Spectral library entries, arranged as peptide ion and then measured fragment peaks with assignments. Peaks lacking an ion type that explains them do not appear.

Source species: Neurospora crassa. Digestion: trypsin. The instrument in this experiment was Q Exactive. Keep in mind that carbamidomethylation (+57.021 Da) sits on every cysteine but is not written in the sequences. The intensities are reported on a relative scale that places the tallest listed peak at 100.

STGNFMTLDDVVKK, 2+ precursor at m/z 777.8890
120.081 61 Imm-F
129.103 100 y1-H2O
130.087 32 y1-NH3
147.113 55 y1
161.092 41 a2
171.077 29 b2-H2O
189.087 49 b2
228.099 39 b3-H2O
257.197 18 y2-H2O
275.208 47 y2
319.141 19 int. GNF
360.152 19 b4
374.276 33 y3
445.193 22 int. TLDD
473.344 19 y4
588.378 18 y5
703.395 24 y6
816.484 33 y7
917.529 64 y8
1048.573 41 y9
Certainty: very likely

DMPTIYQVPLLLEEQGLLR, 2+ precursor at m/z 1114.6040
101.072 3 Imm-Q
136.076 9 Imm-Y
171.113 8 int. GL
175.120 9 y1
181.098 52 int. PT-H2O
183.150 3 int. PL-CO
199.108 24 int. PT
211.145 4 int. PL
219.081 7 a2
228.136 3 int. QV
247.075 7 b2
249.160 4 int. IY-CO
277.155 4 int. IY
284.198 10 int. GLL
288.205 3 y2
292.130 16 int. YQ
294.182 26 int. PTI-H2O
312.192 12 int. PTI
324.230 3 int. PLL
344.130 3 b3
391.199 3 int. YQV
405.216 8 int. IYQ
427.166 28 b4-H2O
445.176 8 b4
458.307 4 y4
475.260 7 int. PTIY
540.250 14 b5-H2O
558.257 4 b5
586.372 9 y5
603.315 11 int. PTIYQ
702.388 3 int. PTIYQV
715.411 9 y6
721.325 3 b6
844.455 7 y7
957.540 12 y8
1070.616 5 y9
1183.725 3 y10
1262.736 3 y11-H2O
1280.760 100 y11
1379.830 15 y12
1490.874 4 y13-NH3
1507.896 8 y13
1670.957 10 y14
Certainty: near certain